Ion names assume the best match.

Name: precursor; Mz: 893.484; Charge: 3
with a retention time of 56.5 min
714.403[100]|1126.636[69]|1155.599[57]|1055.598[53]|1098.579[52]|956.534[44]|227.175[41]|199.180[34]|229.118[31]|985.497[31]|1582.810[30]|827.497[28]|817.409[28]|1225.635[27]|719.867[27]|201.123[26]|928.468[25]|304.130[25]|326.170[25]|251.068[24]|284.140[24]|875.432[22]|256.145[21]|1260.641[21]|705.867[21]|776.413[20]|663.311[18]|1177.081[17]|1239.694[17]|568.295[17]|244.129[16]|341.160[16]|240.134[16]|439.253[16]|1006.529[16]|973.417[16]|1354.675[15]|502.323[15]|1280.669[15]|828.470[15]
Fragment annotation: 502.323 y4 | 714.403 y6 +PD | 827.497 y7 +I | 956.534 y8 +E | 1055.598 y9 +V | 1126.636 y10 +A | 928.468 b9 | 985.497 b10 +G | 1098.579 b11 +L | 1155.599 b12 +G | 719.867 b14++ +PW | 776.413 b15++ +L | 199.180 internal-LI-CO | 201.123 internal-VE-CO | 227.175 internal-LI | 229.118 internal-VE | 256.145 internal-PW-CO | 284.140 internal-PW | 326.170 internal-IPD | 341.160 internal-GPW | 439.253 internal-VEIP | 568.295 internal-PDLIE
Candidates: {"FGIAHAM(ox)ALGLGPWLAVEIPDLIEK with an M+1 precursor": "90%"}
PTMs: oxidation on M7
Molecular formula: C126H197N29O33S
Theoretical neutral mass: 2676.4349 Da
Observed mass: 2677.430 Da (M+1 peak)
Order taken from the database: F1-L9, P13-W14, P20-D21, L22-K25

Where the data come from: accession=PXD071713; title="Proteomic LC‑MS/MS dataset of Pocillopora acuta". Sample source (organism): Pocillopora acuta. Sample conditions: material: whole larvae (pool of 10); time: stage 4 settler. Protein digestion was performed with trypsin. Spectra from Q Exactive HF, fragmentation method HCD.